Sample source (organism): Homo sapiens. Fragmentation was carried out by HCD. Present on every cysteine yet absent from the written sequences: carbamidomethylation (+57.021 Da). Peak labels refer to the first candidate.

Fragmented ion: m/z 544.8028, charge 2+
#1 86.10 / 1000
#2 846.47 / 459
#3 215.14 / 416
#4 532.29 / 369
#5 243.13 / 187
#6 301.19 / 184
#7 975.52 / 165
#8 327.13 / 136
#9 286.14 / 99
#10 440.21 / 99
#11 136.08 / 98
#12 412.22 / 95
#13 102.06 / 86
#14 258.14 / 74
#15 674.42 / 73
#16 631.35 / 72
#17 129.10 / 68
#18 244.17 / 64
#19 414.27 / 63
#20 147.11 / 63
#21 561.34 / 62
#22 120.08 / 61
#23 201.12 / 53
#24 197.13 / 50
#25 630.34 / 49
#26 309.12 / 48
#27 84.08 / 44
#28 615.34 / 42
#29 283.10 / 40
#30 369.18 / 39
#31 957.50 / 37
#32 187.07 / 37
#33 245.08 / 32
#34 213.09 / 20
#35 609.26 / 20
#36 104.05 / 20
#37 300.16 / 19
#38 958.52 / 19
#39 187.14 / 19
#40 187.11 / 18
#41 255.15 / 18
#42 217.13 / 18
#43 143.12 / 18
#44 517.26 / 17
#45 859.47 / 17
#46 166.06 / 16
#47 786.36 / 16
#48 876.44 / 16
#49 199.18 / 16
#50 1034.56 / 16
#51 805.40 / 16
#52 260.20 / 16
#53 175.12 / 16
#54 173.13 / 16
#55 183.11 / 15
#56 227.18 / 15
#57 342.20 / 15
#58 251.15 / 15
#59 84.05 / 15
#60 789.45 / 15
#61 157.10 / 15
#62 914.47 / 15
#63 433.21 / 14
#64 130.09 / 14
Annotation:
  86.10 Imm-L/I
  846.47 y8
  215.14 a2
  243.13 b2
  301.19 y3
  975.52 y9
  286.14 GDL internal
  102.06 Imm-E
  674.42 y6
  129.10 y1-H2O
  244.17 y2
  414.27 y4
  147.11 y1
  561.34 y5
  120.08 Imm-F
  84.08 Imm-K-NH3
  957.50 y9-H2O
  187.07 EG internal
  300.16 b3
  84.05 Imm-E-H2O
  789.45 y7
  433.21 GDLF internal
  130.09 y1-NH3
Candidate: LEGDLFIGPK [possible, 50%]; or LEGDIFIGPK [possible, 50%]
Observed mass: 1087.591 Da